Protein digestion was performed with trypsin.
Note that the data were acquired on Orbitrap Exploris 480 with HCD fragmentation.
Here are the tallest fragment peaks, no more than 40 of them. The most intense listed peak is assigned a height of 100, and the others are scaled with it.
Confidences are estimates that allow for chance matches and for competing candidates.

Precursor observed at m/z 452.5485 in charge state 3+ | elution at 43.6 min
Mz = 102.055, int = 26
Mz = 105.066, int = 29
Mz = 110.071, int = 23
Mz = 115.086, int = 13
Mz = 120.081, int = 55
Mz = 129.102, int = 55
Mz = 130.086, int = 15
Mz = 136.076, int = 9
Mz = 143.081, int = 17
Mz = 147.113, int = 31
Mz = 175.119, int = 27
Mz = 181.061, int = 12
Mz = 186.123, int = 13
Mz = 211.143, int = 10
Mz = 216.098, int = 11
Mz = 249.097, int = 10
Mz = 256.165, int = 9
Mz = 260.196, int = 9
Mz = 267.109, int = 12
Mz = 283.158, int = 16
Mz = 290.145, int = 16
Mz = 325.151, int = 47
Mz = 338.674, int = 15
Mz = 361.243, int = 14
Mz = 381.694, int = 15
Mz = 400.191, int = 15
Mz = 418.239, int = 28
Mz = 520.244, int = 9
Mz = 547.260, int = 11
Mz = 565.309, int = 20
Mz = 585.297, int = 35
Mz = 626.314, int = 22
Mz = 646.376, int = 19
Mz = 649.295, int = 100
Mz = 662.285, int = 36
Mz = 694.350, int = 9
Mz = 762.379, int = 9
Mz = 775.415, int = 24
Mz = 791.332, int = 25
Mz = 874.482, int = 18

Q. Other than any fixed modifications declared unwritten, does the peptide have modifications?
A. No reportable modification.

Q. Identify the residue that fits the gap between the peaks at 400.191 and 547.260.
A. It works out to 147.069, which fits phenylalanine (F) (residue mass 147.068).

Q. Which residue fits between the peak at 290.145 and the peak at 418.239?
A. Subtraction gives 128.094, which matches the residue mass of lysine (K) (128.095).

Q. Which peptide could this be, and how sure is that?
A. DRQFDEFKDR
Conf.: 99%
Also possible: none

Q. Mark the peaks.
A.
- E immonium, 102.055
- F immonium, 120.081
- y1, 175.119
- y4^2, 283.158
- y2, 290.145
- y5-H2O^2, 338.674
- b3, 400.191
- y3, 418.239
- b4, 547.260
- y4, 565.309
- b5, 662.285
- y5, 694.350
- b6, 791.332
Likely interfering peptide: SQEHVEGEVTLK [z=3] - y1 147.113, b2 216.098, y2 260.196, y3 361.243, y6 646.376, y7 775.415, y8 874.482